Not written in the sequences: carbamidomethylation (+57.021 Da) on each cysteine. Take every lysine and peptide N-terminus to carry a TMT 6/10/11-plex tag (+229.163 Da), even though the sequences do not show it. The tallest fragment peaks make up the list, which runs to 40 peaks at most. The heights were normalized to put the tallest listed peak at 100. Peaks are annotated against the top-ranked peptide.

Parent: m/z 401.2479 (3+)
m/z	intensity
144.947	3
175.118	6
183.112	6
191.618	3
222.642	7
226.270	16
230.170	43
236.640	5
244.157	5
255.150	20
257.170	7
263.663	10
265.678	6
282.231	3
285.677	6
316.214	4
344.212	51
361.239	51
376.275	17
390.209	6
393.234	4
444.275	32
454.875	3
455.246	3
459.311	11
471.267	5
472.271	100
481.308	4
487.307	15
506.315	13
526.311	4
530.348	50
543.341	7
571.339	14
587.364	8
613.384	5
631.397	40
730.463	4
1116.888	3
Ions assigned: y(1) +K 376.275, y(2) +T(-18.01) 459.311, y(3) +A 530.348, y(3)++ 265.678, y(4) +T 631.397, y(5) +V 730.463, y(5)+++ 244.157, b(1) +N 344.212, b(2) +Q 472.271, b(3) +V 571.339, y(4)-H2O 613.384, b(2)-NH3 455.246, a(1) 316.214, a(2) 444.275, a(3) 543.341, tag ion 230.170
Top hit: NQVTAT(-18.01)K (probable, 90%)
Chemical formula: C47[13C]8H94N12[15N]2O15 | Calculated mass: 1200.7232 Da | Error: -1.1 ppm | Bond coverage: 6 of 6 | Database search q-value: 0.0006 | Source protein: Dihydrolipoyl dehydrogenase, mitochondrial (DLD, P09622) | Protein's organism: Homo sapiens | Measured neutral mass: 1200.722 Da | Order taken from the database: none

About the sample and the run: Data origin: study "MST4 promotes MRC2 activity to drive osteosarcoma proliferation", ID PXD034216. The origin of the sample is Homo sapiens. Recorded for this sample: strain: SaOS-2; material: osteosarcoma cells; tmt mix: MST4 overexpression and empty vector control, three replicates each. Digestion: trypsin. Acquisition details: instrument Orbitrap Fusion, fragmentation HCD.